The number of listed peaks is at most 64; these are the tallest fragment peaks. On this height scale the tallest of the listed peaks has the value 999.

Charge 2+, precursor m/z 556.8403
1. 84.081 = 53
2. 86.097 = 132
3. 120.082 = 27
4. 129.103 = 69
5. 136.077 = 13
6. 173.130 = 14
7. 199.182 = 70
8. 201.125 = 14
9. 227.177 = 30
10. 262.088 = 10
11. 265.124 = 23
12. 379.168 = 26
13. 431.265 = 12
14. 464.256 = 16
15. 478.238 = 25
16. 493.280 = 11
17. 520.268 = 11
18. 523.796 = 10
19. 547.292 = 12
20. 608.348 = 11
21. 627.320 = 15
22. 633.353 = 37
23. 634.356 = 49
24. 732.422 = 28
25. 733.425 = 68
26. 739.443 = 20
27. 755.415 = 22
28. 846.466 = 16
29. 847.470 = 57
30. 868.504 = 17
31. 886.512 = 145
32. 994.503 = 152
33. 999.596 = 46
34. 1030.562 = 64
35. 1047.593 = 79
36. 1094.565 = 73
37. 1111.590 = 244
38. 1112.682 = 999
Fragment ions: y6 = 739.443; y7 = 886.512; y8 = 999.596; b2 = 227.177; y7-H2O = 868.504; a2 = 199.182; immonium K-NH3 = 84.081; immonium L/I = 86.097; immonium F = 120.082; immonium Y = 136.077
Candidate: LLFSKTYKL
Estimated confidence: fairly high
PTMs: none; Chemical formula: C55H89N11O13; Calculated mass: 1111.6641 Da; Mass error: +1.7 ppm; Explained intensity: 20%; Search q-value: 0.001; From protein: Serine palmitoyltransferase 1 (SPTLC1, O15269); Location: 38-46; Precursor neutral mass: 1111.666 Da; Stretches of unproven order: S4-L9

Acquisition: The sample originates from Homo sapiens. The sample: run type: fraction series; strain: SK-N-MC expressing HLA-A*02:01; material: cells; health: Ewing sarcoma; treatment: untreated; extract: HLA class I peptides (bb7.2 immunoprecipitation); fraction: 6. Protease treatment was omitted before the peptides were measured. The experiment used Orbitrap Fusion as its mass spectrometer.